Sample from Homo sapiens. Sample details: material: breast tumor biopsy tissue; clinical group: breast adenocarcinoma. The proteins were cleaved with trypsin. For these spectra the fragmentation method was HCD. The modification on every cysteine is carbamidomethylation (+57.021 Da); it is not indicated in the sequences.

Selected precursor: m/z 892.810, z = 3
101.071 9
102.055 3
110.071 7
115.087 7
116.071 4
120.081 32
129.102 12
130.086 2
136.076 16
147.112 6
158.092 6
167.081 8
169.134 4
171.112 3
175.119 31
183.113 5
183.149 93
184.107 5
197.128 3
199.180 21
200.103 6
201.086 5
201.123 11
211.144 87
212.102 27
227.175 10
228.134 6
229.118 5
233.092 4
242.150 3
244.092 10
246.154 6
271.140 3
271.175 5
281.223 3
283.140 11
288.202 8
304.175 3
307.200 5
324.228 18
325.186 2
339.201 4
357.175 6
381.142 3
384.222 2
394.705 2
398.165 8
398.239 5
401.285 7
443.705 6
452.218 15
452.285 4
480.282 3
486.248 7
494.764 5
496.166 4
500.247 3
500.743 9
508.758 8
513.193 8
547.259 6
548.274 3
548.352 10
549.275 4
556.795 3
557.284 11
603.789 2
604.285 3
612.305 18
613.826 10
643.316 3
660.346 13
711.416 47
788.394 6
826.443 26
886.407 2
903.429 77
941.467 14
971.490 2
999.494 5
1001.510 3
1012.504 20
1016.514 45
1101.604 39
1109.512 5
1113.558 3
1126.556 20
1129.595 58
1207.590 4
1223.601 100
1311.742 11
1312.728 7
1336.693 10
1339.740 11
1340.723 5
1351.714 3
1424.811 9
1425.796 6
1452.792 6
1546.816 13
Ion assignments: 175.119 (y1+ +R) | 288.202 (y2+ +L) | 401.285 (y3+ +L) | 548.352 (y4+ +F) | 711.416 (y5+ +Y) | 826.443 (y6+ +D) | 941.467 (y7+ +D) | 1012.504 (y8+ +A) | 1126.556 (y9+ +N) | 1223.601 (y10+ +P) | 612.305 (y10++) | 1336.693 (y11+ +L) | 1546.816 (y13+ +PI) | 304.175 (b2+ +FR) | 547.259 (b4+ +EN) | 660.346 (b5+ +L) | 788.394 (b6+ +Q) | 394.705 (b6++) | 903.429 (b7+ +D) | 452.218 (b7++) | 1016.514 (b8+ +L) | 508.758 (b8++) | 1129.595 (b9+ +L) | 613.826 (b10++ +P) | 1339.740 (b11+ +I) | 158.092 (y1-NH3+) | 271.175 (y2-NH3+) | 1109.512 (y9-NH3+) | 603.789 (y10-NH3++) | 643.316 (b5-NH3+) | 886.407 (b7-NH3+) | 443.705 (b7-NH3++) | 999.494 (b8-NH3+) | 500.247 (b8-NH3++) | 556.795 (b9-NH3++) | 1101.604 (a9+) | 1311.742 (a11+) | 183.149 (int LP-CO) | 184.107 (int PN-CO) | 199.180 (int LL-CO) | 201.123 (int DL-CO) | 211.144 (int LP) | 212.102 (int PN) | 227.175 (int LL) | 228.134 (int NL) | 229.118 (int DL) | 242.150 (int LQ) | 244.092 (int EN) | 283.140 (int PNA) | 324.228 (int LLP) | 325.186 (int LPN) | 357.175 (int ENL) | 398.165 (int PNAD) | 513.193 (int PNADD) | 101.071 (imm(Q)) | 102.055 (imm(E)) | 120.081 (imm(F)) | 136.076 (imm(Y)) | 604.285 (y10-NH3++ iso1)
Hits:
1. FRENLQDLLPILPNADDYFLLR as its M+1 isotope	90%
Mods: none | Elemental formula: C124H191N31O35 | Calculated mass: 2674.4119 Da | Intensity explained: 84% | Backbone bonds with an ion: 19 of 21 | Protein match: SEC14-like protein 4 (SEC14L4, Q9UDX3) | Protein positions: 19-40 | Observed mass: 2675.408 Da (M+1 peak)